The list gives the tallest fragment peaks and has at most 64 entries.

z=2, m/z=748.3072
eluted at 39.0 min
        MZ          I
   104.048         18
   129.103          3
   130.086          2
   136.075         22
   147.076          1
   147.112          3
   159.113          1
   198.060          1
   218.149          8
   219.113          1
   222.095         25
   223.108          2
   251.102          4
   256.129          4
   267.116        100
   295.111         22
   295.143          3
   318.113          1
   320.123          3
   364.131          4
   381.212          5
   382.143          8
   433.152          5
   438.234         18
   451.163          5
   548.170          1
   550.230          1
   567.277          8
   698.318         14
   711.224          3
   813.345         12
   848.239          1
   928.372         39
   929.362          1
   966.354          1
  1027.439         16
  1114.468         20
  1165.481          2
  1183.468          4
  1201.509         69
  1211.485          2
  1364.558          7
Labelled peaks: 129.10 -> y1-H2O | 130.09 -> y1-NH3 | 136.08 -> Y immonium | 147.11 -> y1 | 218.15 -> y2 | 223.11 -> int(YS-CO) | 251.10 -> int(YS) | 267.12 -> a2 | 295.11 -> b2 | 318.11 -> int(MEG) | 364.13 -> b3-H2O | 381.21 -> y3 | 382.14 -> b3 | 438.23 -> y4 | 451.16 -> b4-H2O | 550.23 -> b5-H2O | 567.28 -> y5 | 698.32 -> y6 | 813.35 -> y7 | 928.37 -> y8 | 1027.44 -> y9 | 1114.47 -> y10 | 1201.51 -> y11 | 1364.56 -> y12
Candidates, best first:
  MYSSVDDMEGYAK (prob. 99%)
Precursor mass error: -0.6 ppm; Intensity explained: 84%; Bonds covered: 12 of 12; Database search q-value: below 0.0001; Order not fixed by the main ion series: none

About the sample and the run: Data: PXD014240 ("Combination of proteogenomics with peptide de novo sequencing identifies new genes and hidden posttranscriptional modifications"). Sample organism: Sordaria macrospora. Recorded for this sample: strain: R19027 (wild type); genotype: wild type; genome: PRJNA391581; material: mycelium; time: 7 days; medium: BMM liquid medium; method: trypsin digestion, pH 8. Protease used: trypsin.